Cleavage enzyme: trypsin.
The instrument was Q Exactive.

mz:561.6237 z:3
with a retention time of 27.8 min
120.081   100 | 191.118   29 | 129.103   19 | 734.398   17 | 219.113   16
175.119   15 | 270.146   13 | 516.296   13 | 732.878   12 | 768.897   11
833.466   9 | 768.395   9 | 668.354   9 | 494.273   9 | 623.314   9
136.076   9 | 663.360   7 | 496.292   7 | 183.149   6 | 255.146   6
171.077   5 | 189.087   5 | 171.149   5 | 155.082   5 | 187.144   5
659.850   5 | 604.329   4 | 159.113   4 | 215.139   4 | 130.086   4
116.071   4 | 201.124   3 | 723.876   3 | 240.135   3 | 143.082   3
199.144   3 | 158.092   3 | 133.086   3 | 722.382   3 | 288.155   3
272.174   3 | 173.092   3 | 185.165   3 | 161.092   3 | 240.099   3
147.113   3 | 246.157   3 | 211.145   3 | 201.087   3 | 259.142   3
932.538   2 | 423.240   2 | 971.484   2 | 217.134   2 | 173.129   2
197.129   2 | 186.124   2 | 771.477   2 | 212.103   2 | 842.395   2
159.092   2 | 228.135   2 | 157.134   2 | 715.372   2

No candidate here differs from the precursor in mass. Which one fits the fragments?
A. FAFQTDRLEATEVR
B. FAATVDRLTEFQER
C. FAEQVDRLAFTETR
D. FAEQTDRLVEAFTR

Option D: FAEQTDRLVEAFTR. For the b and y ions, the match counts are 4 for A, 4 for B, 6 for C and 11 for D.

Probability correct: 99%
Peak identities:
- 175.119: y1+ +R
- 423.240: y3+ +FT
- 494.273: y4+ +A
- 623.314: y5+ +E
- 722.382: y6+ +V
- 496.292: y8++ +RL
- 604.329: y10++ +TD
- 668.354: y11++ +Q
- 732.878: y12++ +E
- 768.395: y13++ +A
- 219.113: b2+ +FA
- 158.092: y1-NH3+
- 259.142: y2-NH3+
- 659.850: y11-NH3++
- 723.876: y12-H2O++
- 191.118: a2+
- 173.092: int. AE-CO
- 201.087: int. AE
- 120.081: F immonium
- 768.897: y13++ isotope
Probably mixed in: STVVAFPFPR, 2+, precursor 560.81. Ions: b2+ 189.087, y2+ 272.174, b3+ 288.155, y4+ 516.296, y5+ 663.360, y6+ 734.398, y7+ 833.466, y8+ 932.538